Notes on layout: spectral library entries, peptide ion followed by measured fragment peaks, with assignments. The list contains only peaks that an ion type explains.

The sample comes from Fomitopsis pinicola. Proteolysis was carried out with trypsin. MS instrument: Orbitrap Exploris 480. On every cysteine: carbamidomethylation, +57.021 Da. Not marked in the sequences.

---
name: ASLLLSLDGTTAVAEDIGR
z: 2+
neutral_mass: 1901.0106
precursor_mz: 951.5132
Mz: [175.12,227.18,232.14,254.15,272.16,296.20,314.21,345.22,357.25,367.23,385.24,460.25,567.35,660.33,759.41,830.44,931.48,1032.52,1089.55,1204.57,1317.67,1387.67,1404.70,1517.78]
I: [8,17,17,68,47,15,20,41,19,11,38,14,15,30,23,16,37,21,86,89,40,12,100,29]
ion: ["y1","internal LL","y2","b3-H2O","b3","internal SLL-H2O","internal SLL","y3","a4","b4-H2O","b4","y4","b6-H2O","y6","y7","y8","y9","y10","y11","y12","y13","y14-NH3","y14","y15"]
ID confidence: 0.99